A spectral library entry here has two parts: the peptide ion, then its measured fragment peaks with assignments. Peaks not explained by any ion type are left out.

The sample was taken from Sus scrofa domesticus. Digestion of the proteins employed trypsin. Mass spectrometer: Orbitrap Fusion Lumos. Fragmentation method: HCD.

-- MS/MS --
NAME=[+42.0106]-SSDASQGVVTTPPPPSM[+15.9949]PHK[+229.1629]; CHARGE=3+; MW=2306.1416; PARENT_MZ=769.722
110.071 <13> imm. H
199.071 <9> b2-H2O
230.170 <81> whole tag
256.092 <14> internal SDA-H2O
257.171 <8> y2(2+)
273.119 <17> internal SQG
274.103 <16> internal SDA
282.144 <8> internal PPS
285.155 <11> internal QGV
305.697 <12> y3(2+)
314.098 <52> b3-H2O
332.108 <60> b3
376.276 <55> y1
385.135 <9> b4-H2O
403.146 <45> b4
429.178 <6> internal PPSM[+15.9949]
439.258 <33> y6-CH4SO(2+)
471.258 <10> y6(2+)
472.167 <11> b5-H2O
487.785 <100> y7-CH4SO(2+)
490.178 <13> b5
510.779 <6> y7-H2O(2+)
513.335 <16> y2
519.784 <51> y7(2+)
536.311 <37> y8-CH4SO(2+)
568.310 <26> y8(2+)
584.837 <23> y9-CH4SO(2+)
600.225 <7> b6-H2O
610.388 <80> y3
616.837 <16> y9(2+)
623.287 <10> internal PPPPSM[+15.9949]
657.247 <11> b7-H2O
675.258 <43> b7
693.425 <12> y4-CH4SO
780.457 <12> y5-CH4SO
877.509 <44> y6-CH4SO
941.507 <13> y6
974.561 <67> y7-CH4SO
1038.561 <18> y7
1071.614 <27> y8-CH4SO
1135.611 <7> y8
1168.665 <12> y9-CH4SO
Est. probability: 99%

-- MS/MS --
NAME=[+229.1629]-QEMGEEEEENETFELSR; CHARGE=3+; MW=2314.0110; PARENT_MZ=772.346
120.081 <6> imm. F
158.092 <21> y1-NH3
175.119 <98> y1
230.170 <100> whole tag
245.124 <8> y2-NH3
262.151 <11> y2
330.234 <6> a1
358.229 <15> b1
375.235 <14> y3
459.277 <9> a2
487.272 <36> b2
504.277 <10> y4
590.317 <8> a3
618.312 <20> b3
651.346 <17> y5
675.333 <27> b4
752.393 <17> y6
776.381 <17> a5
804.376 <36> b5
905.423 <8> a6
933.418 <23> b6
995.478 <8> y8
1062.460 <12> b7
1124.521 <5> y9
Est. probability: 99%